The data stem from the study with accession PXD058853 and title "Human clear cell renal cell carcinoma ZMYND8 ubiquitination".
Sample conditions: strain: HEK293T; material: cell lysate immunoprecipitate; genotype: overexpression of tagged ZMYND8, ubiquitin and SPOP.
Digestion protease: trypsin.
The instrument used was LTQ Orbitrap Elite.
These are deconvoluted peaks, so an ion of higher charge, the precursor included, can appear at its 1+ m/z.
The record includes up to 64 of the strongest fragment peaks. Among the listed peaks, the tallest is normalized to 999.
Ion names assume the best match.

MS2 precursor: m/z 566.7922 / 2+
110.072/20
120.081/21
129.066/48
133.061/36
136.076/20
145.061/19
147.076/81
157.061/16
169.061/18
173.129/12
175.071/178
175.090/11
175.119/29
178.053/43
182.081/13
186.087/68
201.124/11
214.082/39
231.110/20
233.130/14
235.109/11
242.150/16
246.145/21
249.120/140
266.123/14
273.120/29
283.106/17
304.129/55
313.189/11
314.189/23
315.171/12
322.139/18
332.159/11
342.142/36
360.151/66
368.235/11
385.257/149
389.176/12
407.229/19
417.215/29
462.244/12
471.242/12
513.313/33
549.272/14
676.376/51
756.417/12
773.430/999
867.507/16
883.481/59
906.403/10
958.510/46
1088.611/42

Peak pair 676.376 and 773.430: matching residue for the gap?
The gap amounts to 97.054; the matching residue is proline (P) at residue mass 97.053.

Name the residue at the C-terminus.
The residue is arginine (R).

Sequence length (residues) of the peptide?
It contains 10 residues.

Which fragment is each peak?
175.119 y1 +R
385.257 y3 +PL
513.313 y4 +Q
676.376 y5 +Y
773.430 y6 +P
958.510 y8 +GQ
175.071 b2 +SS
360.151 b4 +GQ
471.242 y8-NH3²⁺
157.061 b2-H2O
214.082 b3-H2O
342.142 b4-H2O
147.076 a2
145.061 internal SG
186.087 internal GQ
273.120 internal SGQ
136.076 Y immonium

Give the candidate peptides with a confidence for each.
#1 SSGQPYQPLR	very strong

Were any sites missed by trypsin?
No missed cleavages.